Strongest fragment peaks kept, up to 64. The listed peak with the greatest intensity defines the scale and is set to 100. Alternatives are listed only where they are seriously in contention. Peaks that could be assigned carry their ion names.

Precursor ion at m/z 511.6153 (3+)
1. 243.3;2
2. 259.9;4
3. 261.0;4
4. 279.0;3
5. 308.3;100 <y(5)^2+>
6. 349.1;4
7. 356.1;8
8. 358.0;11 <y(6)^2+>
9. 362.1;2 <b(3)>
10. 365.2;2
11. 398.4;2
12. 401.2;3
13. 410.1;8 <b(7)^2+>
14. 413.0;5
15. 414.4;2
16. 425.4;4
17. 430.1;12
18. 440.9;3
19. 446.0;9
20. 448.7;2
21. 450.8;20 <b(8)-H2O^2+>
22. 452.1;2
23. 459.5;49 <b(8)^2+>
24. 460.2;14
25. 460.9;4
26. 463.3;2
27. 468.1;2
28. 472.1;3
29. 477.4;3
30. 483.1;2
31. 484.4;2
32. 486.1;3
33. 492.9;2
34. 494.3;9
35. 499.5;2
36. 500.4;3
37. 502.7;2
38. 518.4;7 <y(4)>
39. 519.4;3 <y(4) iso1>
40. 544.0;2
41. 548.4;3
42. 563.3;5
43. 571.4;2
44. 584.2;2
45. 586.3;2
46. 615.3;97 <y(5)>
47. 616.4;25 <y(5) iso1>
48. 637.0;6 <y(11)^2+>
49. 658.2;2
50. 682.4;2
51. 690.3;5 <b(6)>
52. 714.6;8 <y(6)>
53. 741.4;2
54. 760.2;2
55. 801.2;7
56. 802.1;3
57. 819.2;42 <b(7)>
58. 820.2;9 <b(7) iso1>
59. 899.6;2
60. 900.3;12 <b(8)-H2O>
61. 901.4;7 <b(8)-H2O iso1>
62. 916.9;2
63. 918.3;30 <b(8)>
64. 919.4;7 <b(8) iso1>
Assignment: IFTAAWEVPPVFR
Match probability: 99%
Chemical formula: C76H109N17O17 | Calculated mass: 1531.8187 Da | Precursor mass error: +3.5 ppm | Share of listed intensity explained: 74% | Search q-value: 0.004

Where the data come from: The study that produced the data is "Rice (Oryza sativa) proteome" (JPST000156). Taxonomy: Oryza sativa. Experimental condition: material: undifferentiated cultured cells; extract: tryptic digest; fraction: IEF fraction 4. Digestion protease: trypsin. Acquired on LTQ Orbitrap. Low-resolution MS/MS; allow 0.5 m/z on fragment masses.